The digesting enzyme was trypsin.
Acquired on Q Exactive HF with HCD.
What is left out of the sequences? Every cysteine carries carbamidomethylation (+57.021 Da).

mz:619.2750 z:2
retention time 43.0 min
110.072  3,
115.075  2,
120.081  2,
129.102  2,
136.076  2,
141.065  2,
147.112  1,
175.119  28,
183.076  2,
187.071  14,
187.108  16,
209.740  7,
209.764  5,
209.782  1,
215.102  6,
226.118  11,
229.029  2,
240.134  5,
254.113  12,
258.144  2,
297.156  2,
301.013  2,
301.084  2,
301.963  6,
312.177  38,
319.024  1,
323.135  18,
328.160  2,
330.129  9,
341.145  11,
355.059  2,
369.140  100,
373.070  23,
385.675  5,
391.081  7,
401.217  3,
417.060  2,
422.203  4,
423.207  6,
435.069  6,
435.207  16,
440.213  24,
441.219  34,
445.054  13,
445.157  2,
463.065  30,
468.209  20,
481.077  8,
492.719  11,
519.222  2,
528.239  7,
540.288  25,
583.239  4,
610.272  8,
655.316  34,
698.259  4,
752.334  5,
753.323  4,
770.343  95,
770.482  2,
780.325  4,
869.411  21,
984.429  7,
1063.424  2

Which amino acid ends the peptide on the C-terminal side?
Residue: arginine (R).

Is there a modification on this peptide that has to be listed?
The answer is yes: cyclisation to pyroglutamate on the N-terminus.

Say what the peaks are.
110.07 → H immonium
175.12 → y1
183.08 → b2
187.07 → internal AD
187.11 → internal DV-CO
215.10 → internal DV
226.12 → a3
254.11 → b3
312.18 → y2
328.16 → y5²⁺
330.13 → internal DVD
341.15 → a4
369.14 → b4
385.68 → y6²⁺
423.21 → y3-H2O
435.21 → y7²⁺
440.21 → a5
441.22 → y3
445.16 → internal DVDD
468.21 → b5
492.72 → y8²⁺
528.24 → y9²⁺
540.29 → y4
583.24 → b6
610.27 → prec-H2O²⁺
655.32 → y5
698.26 → b7
752.33 → y6-H2O
753.32 → y6-NH3
770.34 → y6
869.41 → y7
984.43 → y8
1063.42 → b10

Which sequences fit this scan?
(-17.03)-QAADVDDVEHR
Assignment confidence: 0.99

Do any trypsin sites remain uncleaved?
No.

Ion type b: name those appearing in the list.
b2, b3, b4, b5, b6, b7 and b10.

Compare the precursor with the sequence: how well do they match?
That is an error of -1.3 ppm, since the calculated m/z is 619.2758.

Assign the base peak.
The peak at m/z 369.140 belongs to b4, i.e. the first 4 residues (QAAD), charge 1+.